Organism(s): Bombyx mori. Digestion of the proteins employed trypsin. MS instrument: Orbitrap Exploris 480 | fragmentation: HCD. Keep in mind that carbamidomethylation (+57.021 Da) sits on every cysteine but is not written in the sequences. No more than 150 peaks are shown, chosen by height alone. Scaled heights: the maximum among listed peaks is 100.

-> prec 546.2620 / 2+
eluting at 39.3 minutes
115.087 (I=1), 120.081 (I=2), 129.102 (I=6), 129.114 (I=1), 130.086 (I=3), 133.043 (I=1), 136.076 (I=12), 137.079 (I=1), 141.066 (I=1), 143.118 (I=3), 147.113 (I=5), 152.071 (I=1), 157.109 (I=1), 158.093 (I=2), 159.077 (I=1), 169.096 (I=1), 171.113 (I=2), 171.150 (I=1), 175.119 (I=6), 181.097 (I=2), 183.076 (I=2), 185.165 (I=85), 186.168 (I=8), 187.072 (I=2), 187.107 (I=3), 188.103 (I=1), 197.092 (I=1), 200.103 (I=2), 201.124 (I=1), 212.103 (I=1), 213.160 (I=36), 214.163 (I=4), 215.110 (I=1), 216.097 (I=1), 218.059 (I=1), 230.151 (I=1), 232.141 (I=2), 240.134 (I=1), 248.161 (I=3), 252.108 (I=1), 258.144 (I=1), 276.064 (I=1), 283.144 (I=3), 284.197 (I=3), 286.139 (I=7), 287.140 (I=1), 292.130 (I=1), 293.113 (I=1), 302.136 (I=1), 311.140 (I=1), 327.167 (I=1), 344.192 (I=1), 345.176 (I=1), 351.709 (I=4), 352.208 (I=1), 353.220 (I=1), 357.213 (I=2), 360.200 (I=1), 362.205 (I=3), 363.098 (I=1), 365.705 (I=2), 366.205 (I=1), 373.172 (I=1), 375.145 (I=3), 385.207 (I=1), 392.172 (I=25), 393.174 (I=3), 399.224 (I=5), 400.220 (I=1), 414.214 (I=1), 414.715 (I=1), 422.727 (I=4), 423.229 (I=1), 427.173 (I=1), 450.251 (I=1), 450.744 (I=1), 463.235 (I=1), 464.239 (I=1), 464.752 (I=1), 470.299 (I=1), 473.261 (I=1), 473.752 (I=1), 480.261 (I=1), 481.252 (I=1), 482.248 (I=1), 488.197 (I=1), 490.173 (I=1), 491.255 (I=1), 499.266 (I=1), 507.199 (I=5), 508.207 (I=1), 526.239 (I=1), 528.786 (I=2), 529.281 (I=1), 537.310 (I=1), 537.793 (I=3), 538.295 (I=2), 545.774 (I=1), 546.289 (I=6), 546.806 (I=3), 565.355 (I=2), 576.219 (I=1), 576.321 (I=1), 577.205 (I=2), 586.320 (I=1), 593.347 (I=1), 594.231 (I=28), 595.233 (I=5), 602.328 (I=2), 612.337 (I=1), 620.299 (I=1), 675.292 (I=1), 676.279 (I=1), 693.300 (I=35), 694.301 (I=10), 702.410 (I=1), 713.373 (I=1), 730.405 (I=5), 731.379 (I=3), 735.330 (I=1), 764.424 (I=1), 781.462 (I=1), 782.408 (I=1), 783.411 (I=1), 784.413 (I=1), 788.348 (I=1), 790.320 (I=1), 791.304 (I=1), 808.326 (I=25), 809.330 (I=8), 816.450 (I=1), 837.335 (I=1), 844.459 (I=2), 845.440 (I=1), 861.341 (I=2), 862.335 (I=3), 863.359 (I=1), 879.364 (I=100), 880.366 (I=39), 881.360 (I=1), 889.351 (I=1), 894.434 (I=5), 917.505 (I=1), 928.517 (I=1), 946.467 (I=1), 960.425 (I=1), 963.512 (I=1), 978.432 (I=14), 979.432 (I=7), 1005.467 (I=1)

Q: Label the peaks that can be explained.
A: y1 175.119 | y2 232.141 | y3 392.172 | y4 507.199 | y5 594.231 | y6 693.300 | y7 808.326 | y8 879.364 | y9 978.432 | b2 213.160 | b3 284.197 | b4 399.224 | y1-18 157.109 | y1-17 158.093 | y3-17 375.145 | y4-17 490.173 | y5-18 576.219 | y5-17 577.205 | y6-18 675.292 | y6-17 676.279 | y7-18 790.320 | y7-17 791.304 | y8-17 862.335 | y9-18 960.425 | a2 185.165 | int(VA-28) 143.118 | int(AD-28) 159.077 | int(VS-18) 169.096 | int(VA) 171.113 | int(AD) 187.072 | int(VS) 187.107 | int(CG) 218.059 | int(DC) 276.064 | int(VAD) 286.139 | int(DVS) 302.136 | int(SDC) 363.098 | int(ADVS) 373.172 | int(VADV) 385.207 | immonium R 129.114 | immonium C(cam) 133.043 | a2+i 186.168 | b2+i 214.163 | int(VAD)+i 287.140 | y3+i 393.174 | y5+i 595.233 | y6+i 694.301 | y7+i 809.330 | y8+i 880.366 | y9+i 979.432

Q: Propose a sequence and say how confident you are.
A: IVADVSDCGR, 99%

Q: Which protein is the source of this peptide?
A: Prolyl endopeptidase (A0A8R2LWT0), residues 294 to 303; the same sequence is also encoded elsewhere (other genes: 2).

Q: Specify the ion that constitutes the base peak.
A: Peak at m/z 879.364, assigned y8: the last 8 residues (ADVSDCGR), charge 1+.